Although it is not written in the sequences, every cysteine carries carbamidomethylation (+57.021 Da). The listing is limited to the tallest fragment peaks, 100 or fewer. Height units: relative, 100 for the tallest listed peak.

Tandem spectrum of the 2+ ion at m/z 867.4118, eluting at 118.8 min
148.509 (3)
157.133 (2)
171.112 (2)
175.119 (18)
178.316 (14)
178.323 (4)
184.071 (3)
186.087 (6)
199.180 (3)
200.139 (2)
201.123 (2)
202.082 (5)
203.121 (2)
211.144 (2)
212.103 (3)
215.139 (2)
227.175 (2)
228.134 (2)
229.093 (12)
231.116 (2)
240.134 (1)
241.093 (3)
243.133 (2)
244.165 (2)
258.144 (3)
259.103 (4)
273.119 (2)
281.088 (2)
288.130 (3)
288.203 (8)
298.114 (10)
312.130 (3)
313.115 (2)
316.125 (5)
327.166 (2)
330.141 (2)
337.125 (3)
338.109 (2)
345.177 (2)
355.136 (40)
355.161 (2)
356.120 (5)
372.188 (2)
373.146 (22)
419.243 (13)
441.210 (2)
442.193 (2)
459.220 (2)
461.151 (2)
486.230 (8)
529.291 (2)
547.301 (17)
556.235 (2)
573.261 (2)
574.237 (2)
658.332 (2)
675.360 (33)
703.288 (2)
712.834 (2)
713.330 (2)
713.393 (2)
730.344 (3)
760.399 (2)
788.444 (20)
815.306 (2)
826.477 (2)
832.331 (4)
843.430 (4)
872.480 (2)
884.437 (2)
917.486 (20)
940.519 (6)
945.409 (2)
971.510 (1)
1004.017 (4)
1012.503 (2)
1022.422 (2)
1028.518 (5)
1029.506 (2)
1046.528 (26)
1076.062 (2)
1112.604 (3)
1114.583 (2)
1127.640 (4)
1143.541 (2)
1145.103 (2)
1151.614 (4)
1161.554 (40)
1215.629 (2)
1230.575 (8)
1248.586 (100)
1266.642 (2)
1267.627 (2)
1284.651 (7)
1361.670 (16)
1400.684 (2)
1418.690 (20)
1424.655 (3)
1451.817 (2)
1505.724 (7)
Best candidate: [Carbamyl]-ANSGLSDEEIQQMIR, 90%
Elemental formula: C69H116N22O28S; Intensity explained: 77%; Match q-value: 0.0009; Order not shown by the fragments: A1-N2
Fragment matches: 175.119 is y1; 288.203 is y2; 419.243 is y3; 547.301 is y4; 675.360 is y5; 788.444 is y6; 917.486 is y7; 1046.528 is y8; 1161.554 is y9; 1248.586 is y10; 1361.670 is y11; 1418.690 is y12; 1505.724 is y13; 229.093 is b2; 316.125 is b3; 373.146 is b4; 486.230 is b5; 573.261 is b6; 529.291 is y4-H2O; 658.332 is y5-NH3; 1028.518 is y8-H2O; 1029.506 is y8-NH3; 1143.541 is y9-H2O; 1230.575 is y10-H2O; 1400.684 is y12-H2O; 298.114 is b3-H2O; 355.136 is b4-H2O; 356.120 is b4-NH3; 556.235 is b6-NH3; 288.130 is a3; 171.112 is internal GL; 184.071 is internal NS-H2O; 201.123 is internal LS; 202.082 is internal NS; 215.139 is internal EI-CO; 240.134 is internal SGL-H2O; 241.093 is internal NSG-H2O; 243.133 is internal EI; 258.144 is internal SGL; 259.103 is internal NSG; 345.177 is internal SGLS; 372.188 is internal NSGL; 461.151 is internal SDEE

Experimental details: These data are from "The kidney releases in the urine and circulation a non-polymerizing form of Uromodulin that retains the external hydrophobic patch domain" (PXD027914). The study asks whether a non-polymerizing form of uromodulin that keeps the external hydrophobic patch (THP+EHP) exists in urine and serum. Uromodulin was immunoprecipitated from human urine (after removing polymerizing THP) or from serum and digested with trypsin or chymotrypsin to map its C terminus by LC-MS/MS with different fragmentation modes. Conditions of this sample: organism: Homo sapiens; method: Orbitrap Fusion Lumos, trypsin digest, EThcD. Proteins were proteolysed with trypsin. Ions fragmented via HCD.